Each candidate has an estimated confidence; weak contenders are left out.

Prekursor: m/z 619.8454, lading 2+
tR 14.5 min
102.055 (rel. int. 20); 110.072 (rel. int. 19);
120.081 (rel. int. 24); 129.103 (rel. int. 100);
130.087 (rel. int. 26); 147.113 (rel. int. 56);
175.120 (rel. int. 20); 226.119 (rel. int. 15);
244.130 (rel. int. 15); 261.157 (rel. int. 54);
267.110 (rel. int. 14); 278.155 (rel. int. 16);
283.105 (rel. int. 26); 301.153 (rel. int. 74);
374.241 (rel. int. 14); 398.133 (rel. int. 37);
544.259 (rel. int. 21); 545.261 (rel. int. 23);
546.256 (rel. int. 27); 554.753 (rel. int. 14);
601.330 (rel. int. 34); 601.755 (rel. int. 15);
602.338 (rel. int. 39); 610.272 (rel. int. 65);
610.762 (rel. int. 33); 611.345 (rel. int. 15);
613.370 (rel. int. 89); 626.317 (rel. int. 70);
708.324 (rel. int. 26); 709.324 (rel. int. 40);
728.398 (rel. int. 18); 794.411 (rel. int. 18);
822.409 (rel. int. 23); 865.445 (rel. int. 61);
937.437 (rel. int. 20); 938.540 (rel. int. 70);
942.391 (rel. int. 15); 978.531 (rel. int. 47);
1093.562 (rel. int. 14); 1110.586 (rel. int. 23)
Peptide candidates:
1. KGDPIDPAAINK: 0.99
Modified residues: none | Elemental formula: C54H91N15O18 | Calculated monoisotopic mass: 1237.6667 Da | Intensity explained: 56% | Cleavages seen: 8 of 11 | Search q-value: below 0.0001 | Organism: Nitratidesulfovibrio vulgaris | Measured neutral mass: 1237.676 Da | Order taken from the database: G2-D3, P4-I5, P7-A8
Matched peaks: 129.103 y1-H2O, 613.370 y6, 301.153 b3, 626.317 b6, 938.540 y9, 865.445 b9, 147.113 y1, 261.157 y2, 978.531 b10, 130.087 y1-NH3, 1110.586 y11, 794.411 b8, 728.398 y7, 244.130 y2-NH3, 1093.562 y11-NH3, 374.241 y3

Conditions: The study covers Nitratidesulfovibrio vulgaris str. Hildenborough and Methanococcus maripaludis S2. Digested with trypsin. Tandem mass spectra were obtained on Orbitrap Exploris 480 by means of HCD fragmentation.